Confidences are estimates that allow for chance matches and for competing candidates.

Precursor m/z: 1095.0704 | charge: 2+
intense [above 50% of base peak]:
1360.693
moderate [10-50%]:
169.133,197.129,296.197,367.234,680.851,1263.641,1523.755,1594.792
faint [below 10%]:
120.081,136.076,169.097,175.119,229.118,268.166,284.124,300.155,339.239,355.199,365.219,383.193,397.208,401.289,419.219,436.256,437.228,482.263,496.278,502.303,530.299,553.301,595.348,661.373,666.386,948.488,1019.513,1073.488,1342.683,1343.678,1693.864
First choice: LDAPVVAYPPFAGTEMELLR
Probability correct: 99%
Modified residues: none
Elemental formula: C101H157N23O29S
Calculated monoisotopic mass: 2188.1238 Da
Matched intensity: 90%
Backbone bonds with an ion: 13 of 19
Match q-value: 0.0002
Protein match: Uncharacterized protein (PTSG_01550, F2U0P0)
Position in protein: 256-275
Organism: Salpingoeca rosetta
Ions assigned: {"y12": 1360.693, "y13": 1523.755, "int(PV)": 197.129, "int(APVV)": 367.234, "y14": 1594.792, "int(PVV)": 296.197, "int(PV-CO)": 169.133, "y12++": 680.851, "y11": 1263.641, "y1": 175.119, "y12-NH3": 1343.678, "int(DAPV)": 383.193, "immonium Y": 136.076, "y15": 1693.864, "int(APV)": 268.166, "b5": 496.278, "b3": 300.155, "y5": 661.373, "y12-H2O": 1342.683, "b2": 229.118, "b4": 397.208, "y3": 401.289, "b6": 595.348, "y9": 1019.513, "b7": 666.386, "int(AP)": 169.097, "int(DAP)": 284.124, "y8": 948.488, "immonium F": 120.081, "int(PVVAY)": 530.299}

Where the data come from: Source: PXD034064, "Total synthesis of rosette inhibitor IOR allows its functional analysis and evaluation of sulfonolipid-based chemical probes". Proteins were digested with trypsin.